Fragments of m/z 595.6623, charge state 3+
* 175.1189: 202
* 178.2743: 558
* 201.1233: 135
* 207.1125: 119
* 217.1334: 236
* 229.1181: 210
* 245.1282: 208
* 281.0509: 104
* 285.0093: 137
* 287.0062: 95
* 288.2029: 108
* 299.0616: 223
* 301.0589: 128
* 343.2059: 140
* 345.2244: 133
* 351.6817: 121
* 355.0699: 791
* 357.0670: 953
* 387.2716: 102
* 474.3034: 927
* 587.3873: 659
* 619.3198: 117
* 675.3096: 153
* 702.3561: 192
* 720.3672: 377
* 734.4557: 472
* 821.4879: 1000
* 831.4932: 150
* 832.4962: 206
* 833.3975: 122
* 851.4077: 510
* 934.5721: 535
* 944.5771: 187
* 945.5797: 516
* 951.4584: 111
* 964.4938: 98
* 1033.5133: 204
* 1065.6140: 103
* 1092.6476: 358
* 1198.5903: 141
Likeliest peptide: KNTFQTMLSFLSVIR [99%]
Chemical formula: C81H133N21O22S; Protein: Origin recognition complex subunit 2 (ORC2, P32833); Taxon: Saccharomyces cerevisiae
Peaks accounted for: {"y1": 175.1189, "LS internal": 201.1233, "y2": 288.2029, "b6-H2O²⁺": 351.6817, "y3": 387.2716, "y4": 474.3034, "y5": 587.3873, "b5": 619.3198, "b6-H2O": 702.3561, "b6": 720.3672, "y6": 734.4557, "y7": 821.4879, "b7-H2O": 833.3975, "b7": 851.4077, "y8": 934.5721, "b8": 964.4938, "b9-H2O": 1033.5133, "y9": 1065.6140, "b10": 1198.5903}

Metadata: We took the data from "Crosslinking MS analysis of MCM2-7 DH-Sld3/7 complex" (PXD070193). Species of origin: Saccharomyces cerevisiae. Sample conditions: run type: fraction series; material: purified MCM2-7 double hexamer-Sld3/Sld7 protein complex; treatment: BS3 crosslinking; dose: 5 mM BS3; extract: tryptic peptides, size exclusion enriched crosslinked peptides; fraction: SEC fraction 9. Enzymatic digestion was performed using trypsin. Instrument: Orbitrap Fusion Lumos.